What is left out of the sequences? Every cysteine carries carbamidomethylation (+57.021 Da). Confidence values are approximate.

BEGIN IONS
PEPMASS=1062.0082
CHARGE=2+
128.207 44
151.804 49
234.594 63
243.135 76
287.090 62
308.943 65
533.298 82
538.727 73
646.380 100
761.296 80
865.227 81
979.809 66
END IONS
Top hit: LEGETSNDELM(ox)EILDSAIK
Conf.: possible, 60%
Also possible: another sequence or form - possible, 40%
Matched peaks: 243.135 is b2, 533.298 is y5, 646.380 is y6

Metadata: The study's record names Spodoptera frugiperda and Trichoplusia ni. Conditions of this sample: strain: High Five; material: cells; extract: tryptic peptides, high pH reversed-phase prefractionated; method: MaxQuant Andromeda peak list, HCD FTMS. Proteins were subjected to digestion with trypsin. Processing: isotope clusters collapsed and converted to charge 1; other peaks left as measured.